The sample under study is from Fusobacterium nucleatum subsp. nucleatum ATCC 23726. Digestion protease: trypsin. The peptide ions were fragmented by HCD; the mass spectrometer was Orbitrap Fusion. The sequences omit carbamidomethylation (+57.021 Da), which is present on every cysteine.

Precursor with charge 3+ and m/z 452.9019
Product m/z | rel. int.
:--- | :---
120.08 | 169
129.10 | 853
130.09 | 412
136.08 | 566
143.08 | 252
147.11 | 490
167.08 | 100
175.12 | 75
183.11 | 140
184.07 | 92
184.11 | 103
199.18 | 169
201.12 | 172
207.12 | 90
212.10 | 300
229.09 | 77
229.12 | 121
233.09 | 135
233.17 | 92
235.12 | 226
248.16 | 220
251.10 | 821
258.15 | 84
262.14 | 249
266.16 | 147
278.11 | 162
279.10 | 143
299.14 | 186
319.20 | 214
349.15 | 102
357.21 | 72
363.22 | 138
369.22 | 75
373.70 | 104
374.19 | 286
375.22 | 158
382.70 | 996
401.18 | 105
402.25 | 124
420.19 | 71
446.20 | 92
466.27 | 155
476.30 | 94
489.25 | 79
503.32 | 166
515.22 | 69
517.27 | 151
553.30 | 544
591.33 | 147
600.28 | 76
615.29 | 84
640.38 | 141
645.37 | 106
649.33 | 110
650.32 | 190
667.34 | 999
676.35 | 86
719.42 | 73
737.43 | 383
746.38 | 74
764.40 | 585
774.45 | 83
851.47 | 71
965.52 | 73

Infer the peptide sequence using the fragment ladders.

With m/z 452.9019 and charge 3+, the precursor has a neutral mass of 1355.684 Da.

Reading the y ions from the C-terminus, with water plus a proton (19.018) as the start:
y1 147.11: +128.09 = K
y2 262.14: +115.03 = D
y3 375.22: +113.08 = L/I
y4 503.32: +128.10 = K
y5 640.38: +137.06 = H
y6 737.43: +97.05 = P
y7 851.47: +114.04 = N
y8 965.52: +114.05 = N
The whole peptide (MH+) lies 391.17 above the last y ion, matching a gap (residues unknown)

These steps get as far as (391.17 Da)NNPHKLDK, leaving the gaps open. Leu and Ile weigh the same, so both are written L.

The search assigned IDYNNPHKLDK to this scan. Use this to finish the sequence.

391.17 Da is IDY, whose residues add up to 391.174.
Whole peptide: calculated 1355.683 Da, measured 1355.684.

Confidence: 99%
What each peak is:
y1-H2O	129.10
y1-NH3	130.09
Y immonium	136.08
y1	147.11
a2	201.12
b2	229.12
y2	262.14
y3-H2O	357.21
PHK internal	363.22
y6²⁺	369.22
y3	375.22
PHKL internal	476.30
y4	503.32
PHKLD internal	591.33
y5	640.38
y6-H2O	719.42
y6	737.43
y7	851.47
y8	965.52
Apparently also in the isolation window: AAPNSFATK (2+), giving b2 143.08, y2 248.16, y3 319.20, y4 466.27, y5 553.30, y6 667.34, y7 764.40